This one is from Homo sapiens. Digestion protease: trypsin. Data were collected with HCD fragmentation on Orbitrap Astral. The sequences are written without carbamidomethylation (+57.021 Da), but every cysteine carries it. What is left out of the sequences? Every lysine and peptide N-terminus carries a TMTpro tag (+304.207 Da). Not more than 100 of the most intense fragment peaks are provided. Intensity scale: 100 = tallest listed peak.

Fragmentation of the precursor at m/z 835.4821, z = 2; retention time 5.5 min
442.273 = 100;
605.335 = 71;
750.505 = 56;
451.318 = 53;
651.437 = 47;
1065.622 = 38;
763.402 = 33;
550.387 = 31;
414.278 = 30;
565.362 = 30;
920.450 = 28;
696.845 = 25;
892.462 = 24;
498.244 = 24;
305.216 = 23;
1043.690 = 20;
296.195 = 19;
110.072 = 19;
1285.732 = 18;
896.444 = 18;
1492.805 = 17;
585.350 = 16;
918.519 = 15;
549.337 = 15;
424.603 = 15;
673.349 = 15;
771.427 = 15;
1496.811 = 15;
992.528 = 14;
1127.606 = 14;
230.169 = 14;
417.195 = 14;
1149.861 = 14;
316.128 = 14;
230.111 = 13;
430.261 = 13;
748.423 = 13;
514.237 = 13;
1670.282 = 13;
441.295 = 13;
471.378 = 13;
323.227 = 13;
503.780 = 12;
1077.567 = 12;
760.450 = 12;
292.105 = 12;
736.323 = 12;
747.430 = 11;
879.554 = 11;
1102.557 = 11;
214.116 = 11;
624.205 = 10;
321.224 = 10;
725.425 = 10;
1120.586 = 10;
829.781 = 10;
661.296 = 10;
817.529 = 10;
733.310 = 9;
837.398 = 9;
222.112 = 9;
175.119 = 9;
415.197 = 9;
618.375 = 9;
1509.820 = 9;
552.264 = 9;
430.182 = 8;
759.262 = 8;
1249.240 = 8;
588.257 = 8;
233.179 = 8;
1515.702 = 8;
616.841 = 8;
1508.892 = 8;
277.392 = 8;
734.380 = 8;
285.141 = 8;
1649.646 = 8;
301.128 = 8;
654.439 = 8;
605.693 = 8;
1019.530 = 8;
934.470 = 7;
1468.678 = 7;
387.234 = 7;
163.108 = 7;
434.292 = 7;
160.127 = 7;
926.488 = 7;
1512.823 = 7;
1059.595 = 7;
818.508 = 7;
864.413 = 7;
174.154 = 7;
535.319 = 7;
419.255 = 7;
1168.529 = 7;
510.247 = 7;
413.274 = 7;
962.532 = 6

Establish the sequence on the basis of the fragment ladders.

In neutral form, the 2+ precursor at m/z 835.4821 has a mass of 1668.950 Da.

y-ion ladder, read starting at the C-terminus, from H2O plus a proton (19.018):
y1 451.318: +432.300 = K(+304.21)
y2 550.387: +99.069 = V
y3 651.437: +101.050 = T
y4 750.505: +99.068 = V
y5 879.554: +129.049 = E
y6 1065.622: +186.068 = W
Gap from the last y ion to MH+: 604.33 = a gap consistent with H + Y, or N + W, after taking off the terminal +304.21

Starting from a proton (1.007), the b series reads from the N-terminus:
b1 442.273: +441.266 = H with the terminal +304.21
b2 605.335: +163.062 = Y
b4 920.450: +315.115 = a gap consistent with E + W
b5 1019.530: +99.080 = V
b6 1120.586: +101.056 = T
Gap from the last b ion to MH+ - H2O: 531.36 = a gap consistent with K(+304.21) + V

Matched to HYWEVTVK, 1668.948 Da calc.

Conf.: 99%
Interpreted peaks: 110.072 (H immonium); 305.216 (cleaved tag); 414.278 (a1+); 415.197 (int(WEV)); 434.292 (y1-NH3+); 442.273 (b1+); 451.318 (y1+); 550.387 (y2+); 605.335 (b2+); 651.437 (y3+); 750.505 (y4+); 879.554 (y5+); 892.462 (a4+); 920.450 (b4+); 1019.530 (b5+); 1065.622 (y6+); 1102.557 (b6-H2O+); 1120.586 (b6+)